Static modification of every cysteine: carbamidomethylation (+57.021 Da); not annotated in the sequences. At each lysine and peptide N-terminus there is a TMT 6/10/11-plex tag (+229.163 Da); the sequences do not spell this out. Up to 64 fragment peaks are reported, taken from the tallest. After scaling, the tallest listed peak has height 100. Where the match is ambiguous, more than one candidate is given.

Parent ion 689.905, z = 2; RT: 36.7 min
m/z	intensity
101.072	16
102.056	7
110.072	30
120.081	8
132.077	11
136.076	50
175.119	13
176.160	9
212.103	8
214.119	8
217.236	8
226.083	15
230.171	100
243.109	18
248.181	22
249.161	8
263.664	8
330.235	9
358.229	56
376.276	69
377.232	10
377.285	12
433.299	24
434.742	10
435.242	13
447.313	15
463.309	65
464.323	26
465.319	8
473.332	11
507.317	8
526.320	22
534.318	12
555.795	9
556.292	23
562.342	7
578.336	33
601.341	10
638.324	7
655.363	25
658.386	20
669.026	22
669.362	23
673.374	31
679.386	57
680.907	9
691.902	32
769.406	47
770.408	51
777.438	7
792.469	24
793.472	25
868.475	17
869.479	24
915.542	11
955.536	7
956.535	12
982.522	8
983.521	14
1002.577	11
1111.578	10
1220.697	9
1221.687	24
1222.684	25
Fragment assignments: 376.276 [y1]; 447.313 [y2]; 915.542 [y6]; 1002.577 [y7]; 377.232 [b1]; 680.907 [parent-H2O(2+)]; 102.056 [immonium E]; 120.081 [immonium F]; 230.171 [tag ion]
Hits:
  FSPIEEAK (prob. 90%)
Elemental formula: C58[13C]8H105N11[15N]2O18
Matched intensity: 18%
Cleavages seen: 4 of 7
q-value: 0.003
Source protein: Protein bassoon (Bsn, O88778)
Protein positions: 3367-3374
Species: Rattus norvegicus

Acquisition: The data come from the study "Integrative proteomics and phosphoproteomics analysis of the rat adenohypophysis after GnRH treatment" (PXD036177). Organism: Rattus norvegicus. The sample: material: adenohypophysis; multiplexed conditions: negative control and GnRH (gonadorelin) treated. Digestion of the proteins employed trypsin. The peptide ions were fragmented by HCD; the mass spectrometer was Q Exactive HF.